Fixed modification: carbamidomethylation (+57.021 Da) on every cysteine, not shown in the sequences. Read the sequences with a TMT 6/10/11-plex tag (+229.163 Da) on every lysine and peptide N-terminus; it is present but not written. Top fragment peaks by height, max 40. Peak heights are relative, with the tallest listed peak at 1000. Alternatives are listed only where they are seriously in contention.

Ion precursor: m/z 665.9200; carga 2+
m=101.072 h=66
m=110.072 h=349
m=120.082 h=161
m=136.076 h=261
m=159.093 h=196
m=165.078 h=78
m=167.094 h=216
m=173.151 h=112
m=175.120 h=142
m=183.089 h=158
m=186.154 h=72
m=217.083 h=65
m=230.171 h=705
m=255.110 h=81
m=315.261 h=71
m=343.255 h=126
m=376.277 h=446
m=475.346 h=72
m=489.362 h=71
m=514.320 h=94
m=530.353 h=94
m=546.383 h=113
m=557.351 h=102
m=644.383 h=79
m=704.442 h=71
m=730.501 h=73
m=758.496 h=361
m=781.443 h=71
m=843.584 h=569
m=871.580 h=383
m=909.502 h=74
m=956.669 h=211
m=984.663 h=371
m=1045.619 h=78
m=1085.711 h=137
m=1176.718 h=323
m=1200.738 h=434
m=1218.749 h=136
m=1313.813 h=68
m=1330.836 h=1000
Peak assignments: 1330.84 precursor+, 230.17 cleaved tag, 376.28 y1+, 343.26 b1+, 546.38 y3+, 557.35 b3+, 644.38 y4-NH3+, 489.36 y2+, 315.26 a1+
Peptide call: LVDIDGIK
Confidence: 90%
Could also be: none found
Mods: only the fixed ones
Mass error: -1.4 ppm
Intensity explained: 33%
Bonds covered: 5 of 7
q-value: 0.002
Source protein: Fumarate/nitrate reduction transcriptional regulator Fnr (fnr3, Q0K9B3)
Protein positions: 227-234

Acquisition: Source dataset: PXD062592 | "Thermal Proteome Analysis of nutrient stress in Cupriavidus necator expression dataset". Origin (species): Cupriavidus necator H16. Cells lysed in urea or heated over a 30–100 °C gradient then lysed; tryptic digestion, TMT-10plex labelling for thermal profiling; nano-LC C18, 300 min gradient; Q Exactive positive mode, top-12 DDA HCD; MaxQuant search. Digestion: trypsin. The instrument used was Q Exactive. Fragment peaks have been charge-reduced to 1+ wherever their charge could be determined.